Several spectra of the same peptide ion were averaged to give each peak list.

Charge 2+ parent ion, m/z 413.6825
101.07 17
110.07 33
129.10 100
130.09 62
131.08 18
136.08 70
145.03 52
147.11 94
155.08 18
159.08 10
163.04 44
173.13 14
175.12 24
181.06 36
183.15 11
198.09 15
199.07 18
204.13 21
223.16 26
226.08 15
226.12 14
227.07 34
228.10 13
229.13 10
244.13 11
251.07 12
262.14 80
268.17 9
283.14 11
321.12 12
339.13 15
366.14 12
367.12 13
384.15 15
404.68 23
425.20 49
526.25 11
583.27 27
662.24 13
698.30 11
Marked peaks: a1 at 101.07, y1-H2O at 129.10, y1-NH3 at 130.09, internal-GT-CO at 131.08, Imm-Y at 136.08, y1 at 147.11, internal-GT at 159.08, b2-H2O at 226.08, b2-NH3 at 227.07, y2-H2O at 244.13, y2 at 262.14, y5-H2O 2+ at 283.14, b4-H2O at 384.15, p-H2O 2+ at 404.68, y3 at 425.20, y4 at 526.25, y5 at 583.27, b6-H2O at 662.24, y6 at 698.30
Top candidate: QDGTYDK
Conf.: 99%
Mods: none
Chemical formula: C34H51N9O15
Calculated mass: 825.3505 Da
Share of listed intensity explained: 61%
Backbone bonds with an ion: 6 of 6
Source protein: Lysine/arginine/ornithine-binding periplasmic protein (argT, P09551)
Position in protein: 241-247
Residues whose order the peaks leave open: none

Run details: Source species: Escherichia coli. Peptide fragmentation: HCD.